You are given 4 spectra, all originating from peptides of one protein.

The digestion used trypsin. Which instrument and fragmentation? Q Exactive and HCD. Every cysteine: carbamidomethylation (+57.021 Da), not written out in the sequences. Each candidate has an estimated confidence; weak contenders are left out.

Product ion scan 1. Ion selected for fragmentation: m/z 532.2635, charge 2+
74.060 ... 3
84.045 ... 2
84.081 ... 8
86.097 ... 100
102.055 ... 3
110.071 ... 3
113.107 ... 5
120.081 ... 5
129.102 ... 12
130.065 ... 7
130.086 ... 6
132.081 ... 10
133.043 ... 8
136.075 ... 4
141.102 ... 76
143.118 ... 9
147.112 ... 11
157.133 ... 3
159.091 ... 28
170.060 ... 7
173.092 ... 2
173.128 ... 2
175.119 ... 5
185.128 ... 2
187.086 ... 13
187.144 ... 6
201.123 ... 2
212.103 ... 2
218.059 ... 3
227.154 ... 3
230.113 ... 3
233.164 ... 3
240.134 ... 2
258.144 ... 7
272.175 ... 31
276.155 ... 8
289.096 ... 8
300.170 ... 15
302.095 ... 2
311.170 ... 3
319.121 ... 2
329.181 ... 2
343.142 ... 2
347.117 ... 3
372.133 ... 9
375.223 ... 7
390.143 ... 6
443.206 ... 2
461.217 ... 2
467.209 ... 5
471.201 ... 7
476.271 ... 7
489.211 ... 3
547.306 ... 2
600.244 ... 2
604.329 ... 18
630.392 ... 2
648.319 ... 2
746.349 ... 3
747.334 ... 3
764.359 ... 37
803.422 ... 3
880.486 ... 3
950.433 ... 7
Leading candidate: IWCGATVEK (confidence 0.99)
Annotation:
74.060 ... 3 <immonium T>
84.045 ... 2 <immonium E-H2O>
84.081 ... 8 <immonium K-NH3>
86.097 ... 100 <immonium L/I>
102.055 ... 3 <immonium E>
110.071 ... 3 <none>
113.107 ... 5 <none>
120.081 ... 5 <none>
129.102 ... 12 <y1-H2O>
130.065 ... 7 <none>
130.086 ... 6 <y1-NH3>
132.081 ... 10 <none>
133.043 ... 8 <immonium C(cam)>
136.075 ... 4 <none>
141.102 ... 76 <none>
143.118 ... 9 <none>
147.112 ... 11 <y1>
157.133 ... 3 <none>
159.091 ... 28 <immonium W>
170.060 ... 7 <none>
173.092 ... 2 <int. AT>
173.128 ... 2 <int. TV-CO>
175.119 ... 5 <none>
185.128 ... 2 <none>
187.086 ... 13 <none>
187.144 ... 6 <none>
201.123 ... 2 <int. TV>
212.103 ... 2 <int. GAT-H2O>
218.059 ... 3 <int. CG>
227.154 ... 3 <none>
230.113 ... 3 <int. GAT>
233.164 ... 3 <none>
240.134 ... 2 <none>
258.144 ... 7 <y2-H2O>
272.175 ... 31 <a2>
276.155 ... 8 <y2>
289.096 ... 8 <int. CGA>
300.170 ... 15 <b2>
302.095 ... 2 <none>
311.170 ... 3 <none>
319.121 ... 2 <int. WC-CO>
329.181 ... 2 <int. GATV>
343.142 ... 2 <none>
347.117 ... 3 <int. WC>
372.133 ... 9 <none>
375.223 ... 7 <y3>
390.143 ... 6 <int. CGAT>
443.206 ... 2 <none>
461.217 ... 2 <none>
467.209 ... 5 <y8-NH3++>
471.201 ... 7 <none>
476.271 ... 7 <y4>
489.211 ... 3 <none>
547.306 ... 2 <y5>
600.244 ... 2 <none>
604.329 ... 18 <y6>
630.392 ... 2 <none>
648.319 ... 2 <none>
746.349 ... 3 <y7-H2O>
747.334 ... 3 <y7-NH3>
764.359 ... 37 <y7>
803.422 ... 3 <none>
880.486 ... 3 <none>
950.433 ... 7 <y8>

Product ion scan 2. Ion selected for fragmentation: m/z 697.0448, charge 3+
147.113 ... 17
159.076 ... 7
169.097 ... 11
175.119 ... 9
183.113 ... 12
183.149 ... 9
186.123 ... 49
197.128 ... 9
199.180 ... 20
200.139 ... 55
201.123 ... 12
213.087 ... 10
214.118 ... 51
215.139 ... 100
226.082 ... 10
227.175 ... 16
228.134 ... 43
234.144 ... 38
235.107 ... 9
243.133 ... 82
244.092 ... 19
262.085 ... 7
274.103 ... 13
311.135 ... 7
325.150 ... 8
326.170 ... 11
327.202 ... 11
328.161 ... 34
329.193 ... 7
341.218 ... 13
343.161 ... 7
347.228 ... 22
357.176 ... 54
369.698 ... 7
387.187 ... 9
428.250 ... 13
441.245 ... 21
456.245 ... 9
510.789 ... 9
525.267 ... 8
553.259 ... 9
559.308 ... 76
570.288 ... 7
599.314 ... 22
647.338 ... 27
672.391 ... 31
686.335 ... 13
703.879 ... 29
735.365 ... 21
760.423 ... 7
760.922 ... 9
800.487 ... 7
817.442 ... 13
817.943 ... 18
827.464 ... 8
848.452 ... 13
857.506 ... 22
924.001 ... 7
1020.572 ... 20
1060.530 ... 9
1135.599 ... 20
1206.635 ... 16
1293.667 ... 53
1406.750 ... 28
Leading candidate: LENVNIISADYGKLPDISK (confidence 0.99)
Annotation:
147.113 ... 17 <y1>
159.076 ... 7 <int. SA>
169.097 ... 11 <none>
175.119 ... 9 <none>
183.113 ... 12 <int. IS-H2O>
183.149 ... 9 <none>
186.123 ... 49 <int. GK>
197.128 ... 9 <none>
199.180 ... 20 <int. II-CO>
200.139 ... 55 <int. NI-CO>
201.123 ... 12 <int. IS>
213.087 ... 10 <int. PD>
214.118 ... 51 <int. NV>
215.139 ... 100 <a2>
226.082 ... 10 <int. EN-H2O>
227.175 ... 16 <int. II>
228.134 ... 43 <int. NI>
234.144 ... 38 <y2>
235.107 ... 9 <none>
243.133 ... 82 <b2>
244.092 ... 19 <int. EN>
262.085 ... 7 <none>
274.103 ... 13 <int. SAD>
311.135 ... 7 <none>
325.150 ... 8 <int. ENV-H2O>
326.170 ... 11 <int. LPD>
327.202 ... 11 <int. VNI>
328.161 ... 34 <int. NVN>
329.193 ... 7 <none>
341.218 ... 13 <int. NII>
343.161 ... 7 <int. ENV>
347.228 ... 22 <y3>
357.176 ... 54 <b3>
369.698 ... 7 <none>
387.187 ... 9 <int. ISAD>
428.250 ... 13 <a4>
441.245 ... 21 <int. NVNI>
456.245 ... 9 <b4>
510.789 ... 9 <y9++>
525.267 ... 8 <none>
553.259 ... 9 <b5-NH3>
559.308 ... 76 <y5>
570.288 ... 7 <b5>
599.314 ... 22 <none>
647.338 ... 27 <y12++>
672.391 ... 31 <y6>
686.335 ... 13 <none>
703.879 ... 29 <y13++>
735.365 ... 21 <none>
760.423 ... 7 <y14++>
760.922 ... 9 <y14++ isotope>
800.487 ... 7 <y7>
817.442 ... 13 <y15++>
817.943 ... 18 <y15++ isotope>
827.464 ... 8 <none>
848.452 ... 13 <none>
857.506 ... 22 <y8>
924.001 ... 7 <y17++>
1020.572 ... 20 <y9>
1060.530 ... 9 <none>
1135.599 ... 20 <y10>
1206.635 ... 16 <y11>
1293.667 ... 53 <y12>
1406.750 ... 28 <y13>

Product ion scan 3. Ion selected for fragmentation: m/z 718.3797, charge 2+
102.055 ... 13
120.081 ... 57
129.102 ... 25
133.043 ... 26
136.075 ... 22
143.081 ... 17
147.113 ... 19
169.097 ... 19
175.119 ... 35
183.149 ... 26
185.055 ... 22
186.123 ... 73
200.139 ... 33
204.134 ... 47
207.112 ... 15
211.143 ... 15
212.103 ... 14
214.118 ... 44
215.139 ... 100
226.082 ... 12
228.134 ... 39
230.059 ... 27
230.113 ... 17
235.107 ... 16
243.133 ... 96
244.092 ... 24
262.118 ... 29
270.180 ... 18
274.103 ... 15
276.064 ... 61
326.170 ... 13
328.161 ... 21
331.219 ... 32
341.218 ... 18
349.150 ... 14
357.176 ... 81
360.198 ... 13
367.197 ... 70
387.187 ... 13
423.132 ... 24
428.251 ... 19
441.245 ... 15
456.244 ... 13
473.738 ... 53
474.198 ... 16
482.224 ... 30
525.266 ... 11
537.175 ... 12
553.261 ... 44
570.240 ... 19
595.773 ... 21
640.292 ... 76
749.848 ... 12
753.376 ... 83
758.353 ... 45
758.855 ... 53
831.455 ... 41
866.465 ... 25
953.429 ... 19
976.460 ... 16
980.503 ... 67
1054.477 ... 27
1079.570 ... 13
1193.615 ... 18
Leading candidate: LENVNIISADYGK (confidence 0.90)
Annotation:
102.055 ... 13 <immonium E>
120.081 ... 57 <none>
129.102 ... 25 <y1-H2O>
133.043 ... 26 <none>
136.075 ... 22 <immonium Y>
143.081 ... 17 <none>
147.113 ... 19 <y1>
169.097 ... 19 <none>
175.119 ... 35 <none>
183.149 ... 26 <none>
185.055 ... 22 <none>
186.123 ... 73 <y2-H2O>
200.139 ... 33 <none>
204.134 ... 47 <y2>
207.112 ... 15 <none>
211.143 ... 15 <none>
212.103 ... 14 <none>
214.118 ... 44 <none>
215.139 ... 100 <a2>
226.082 ... 12 <none>
228.134 ... 39 <none>
230.059 ... 27 <none>
230.113 ... 17 <none>
235.107 ... 16 <none>
243.133 ... 96 <b2>
244.092 ... 24 <none>
262.118 ... 29 <none>
270.180 ... 18 <none>
274.103 ... 15 <int. SAD>
276.064 ... 61 <none>
326.170 ... 13 <none>
328.161 ... 21 <int. NVN>
331.219 ... 32 <none>
341.218 ... 18 <int. NII>
349.150 ... 14 <none>
357.176 ... 81 <b3>
360.198 ... 13 <none>
367.197 ... 70 <y3>
387.187 ... 13 <int. ISAD>
423.132 ... 24 <none>
428.251 ... 19 <a4>
441.245 ... 15 <int. NVNI>
456.244 ... 13 <b4>
473.738 ... 53 <none>
474.198 ... 16 <none>
482.224 ... 30 <y4>
525.266 ... 11 <none>
537.175 ... 12 <none>
553.261 ... 44 <y5>
570.240 ... 19 <none>
595.773 ... 21 <none>
640.292 ... 76 <y6>
749.848 ... 12 <none>
753.376 ... 83 <y7>
758.353 ... 45 <none>
758.855 ... 53 <none>
831.455 ... 41 <none>
866.465 ... 25 <y8>
953.429 ... 19 <none>
976.460 ... 16 <none>
980.503 ... 67 <y9>
1054.477 ... 27 <none>
1079.570 ... 13 <y10>
1193.615 ... 18 <y11>
Apparently also in the isolation window: VGLITSYEVDGQR, charge 2, m/z 718.87; its peaks: 175.119 y1, 270.180 b3, 360.198 y3, 953.429 y8, 1054.477 y9

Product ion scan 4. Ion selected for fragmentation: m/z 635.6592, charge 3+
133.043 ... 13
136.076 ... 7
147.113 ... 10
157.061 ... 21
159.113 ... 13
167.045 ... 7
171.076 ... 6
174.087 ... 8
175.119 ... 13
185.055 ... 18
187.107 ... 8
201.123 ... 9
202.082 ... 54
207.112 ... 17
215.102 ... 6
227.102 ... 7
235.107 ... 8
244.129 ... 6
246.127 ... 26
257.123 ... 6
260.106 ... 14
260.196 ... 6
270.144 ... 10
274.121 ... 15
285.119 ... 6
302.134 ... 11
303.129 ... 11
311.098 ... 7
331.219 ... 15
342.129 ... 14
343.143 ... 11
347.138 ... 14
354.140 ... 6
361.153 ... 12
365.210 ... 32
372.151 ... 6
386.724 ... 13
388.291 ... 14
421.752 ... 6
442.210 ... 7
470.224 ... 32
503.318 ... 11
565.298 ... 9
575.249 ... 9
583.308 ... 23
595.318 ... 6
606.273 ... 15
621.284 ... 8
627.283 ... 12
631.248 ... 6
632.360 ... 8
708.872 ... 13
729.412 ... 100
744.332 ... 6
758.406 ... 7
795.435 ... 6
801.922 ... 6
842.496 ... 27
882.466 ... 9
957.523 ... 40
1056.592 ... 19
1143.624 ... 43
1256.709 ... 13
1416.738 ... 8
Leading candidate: SNTSVCLSVDLPEDKIK (confidence 0.99)
Annotation:
133.043 ... 13 <immonium C(cam)>
136.076 ... 7 <none>
147.113 ... 10 <y1>
157.061 ... 21 <none>
159.113 ... 13 <int. SV-CO>
167.045 ... 7 <none>
171.076 ... 6 <none>
174.087 ... 8 <a2>
175.119 ... 13 <none>
185.055 ... 18 <b2-NH3>
187.107 ... 8 <int. SV>
201.123 ... 9 <int. LS>
202.082 ... 54 <b2>
207.112 ... 17 <none>
215.102 ... 6 <int. VD>
227.102 ... 7 <int. PE>
235.107 ... 8 <none>
244.129 ... 6 <int. DK>
246.127 ... 26 <int. CL-CO>
257.123 ... 6 <none>
260.106 ... 14 <int. VC>
260.196 ... 6 <y2>
270.144 ... 10 <none>
274.121 ... 15 <int. CL>
285.119 ... 6 <b3-H2O>
302.134 ... 11 <int. SVD>
303.129 ... 11 <b3>
311.098 ... 7 <none>
331.219 ... 15 <none>
342.129 ... 14 <int. PED>
343.143 ... 11 <int. CLS-H2O>
347.138 ... 14 <int. SVC>
354.140 ... 6 <none>
361.153 ... 12 <int. CLS>
365.210 ... 32 <y6++>
372.151 ... 6 <b4-H2O>
386.724 ... 13 <none>
388.291 ... 14 <y3>
421.752 ... 6 <y7++>
442.210 ... 7 <none>
470.224 ... 32 <int. PEDK>
503.318 ... 11 <y4>
565.298 ... 9 <none>
575.249 ... 9 <none>
583.308 ... 23 <int. PEDKI>
595.318 ... 6 <none>
606.273 ... 15 <none>
621.284 ... 8 <none>
627.283 ... 12 <none>
631.248 ... 6 <b6-H2O>
632.360 ... 8 <y5>
708.872 ... 13 <y12++>
729.412 ... 100 <y6>
744.332 ... 6 <b7-H2O>
758.406 ... 7 <y13++>
795.435 ... 6 <none>
801.922 ... 6 <y14++>
842.496 ... 27 <y7>
882.466 ... 9 <none>
957.523 ... 40 <y8>
1056.592 ... 19 <y9>
1143.624 ... 43 <y10>
1256.709 ... 13 <y11>
1416.738 ... 8 <y12>

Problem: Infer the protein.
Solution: phosphoserine transaminase (Cthe_0295, A3DC54, Acetivibrio thermocellus).

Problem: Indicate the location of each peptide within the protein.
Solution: LENVNIISADYGK (111-123), LENVNIISADYGKLPDISK (111-129), SNTSVCLSVDLPEDKIK (301-317), IWCGATVEK (344-352).

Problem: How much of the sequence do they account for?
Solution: 45/372 residues (12%).